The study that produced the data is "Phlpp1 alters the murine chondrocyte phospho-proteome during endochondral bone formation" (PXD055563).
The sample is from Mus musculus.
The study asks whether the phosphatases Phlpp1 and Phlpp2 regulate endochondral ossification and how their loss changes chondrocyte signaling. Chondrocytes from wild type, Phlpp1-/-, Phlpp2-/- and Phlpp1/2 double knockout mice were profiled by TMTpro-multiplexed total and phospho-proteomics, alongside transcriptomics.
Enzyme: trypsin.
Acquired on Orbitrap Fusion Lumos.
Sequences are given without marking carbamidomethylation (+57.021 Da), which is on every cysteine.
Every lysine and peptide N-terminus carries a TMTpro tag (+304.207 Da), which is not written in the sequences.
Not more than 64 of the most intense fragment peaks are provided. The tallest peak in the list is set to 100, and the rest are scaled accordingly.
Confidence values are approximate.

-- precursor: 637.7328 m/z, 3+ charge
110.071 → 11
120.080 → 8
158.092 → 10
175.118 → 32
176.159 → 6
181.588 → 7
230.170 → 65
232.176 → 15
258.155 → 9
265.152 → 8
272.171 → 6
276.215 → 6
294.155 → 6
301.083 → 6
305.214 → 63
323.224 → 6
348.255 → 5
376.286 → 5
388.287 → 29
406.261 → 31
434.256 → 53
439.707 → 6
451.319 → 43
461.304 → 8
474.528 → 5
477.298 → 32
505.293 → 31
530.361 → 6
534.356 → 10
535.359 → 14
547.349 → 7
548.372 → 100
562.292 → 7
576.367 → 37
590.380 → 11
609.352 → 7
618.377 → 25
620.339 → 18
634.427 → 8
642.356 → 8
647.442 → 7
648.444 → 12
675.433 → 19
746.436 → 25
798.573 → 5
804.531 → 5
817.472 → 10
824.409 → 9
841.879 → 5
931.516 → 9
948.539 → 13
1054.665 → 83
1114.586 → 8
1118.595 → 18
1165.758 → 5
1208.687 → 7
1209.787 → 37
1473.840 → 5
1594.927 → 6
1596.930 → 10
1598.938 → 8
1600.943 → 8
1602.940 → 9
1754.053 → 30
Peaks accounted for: 305.214 -> intact tag, 406.261 -> a1, 434.256 -> b1, 451.319 -> y1, 477.298 -> a2, 505.293 -> b2, 530.361 -> y2-H2O, 548.372 -> y2, 590.380 -> a3, 618.377 -> b3, 746.436 -> b4, 817.472 -> b5, 931.516 -> b6, 1165.758 -> y5
Best hit: EAIQANKPK
ID confidence: firm
Close rivals: none
Modifications: only the fixed ones | Chemical formula: C67[13C]21H150N16[15N]6O23 | Bond coverage: 8 of 8 | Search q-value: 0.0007 | From protein: U3 small nucleolar RNA-associated protein 14 homolog A (Utp14a, Q640M1) | Position in protein: 611-619 | Species: Mus musculus | Residues the ladder does not order: none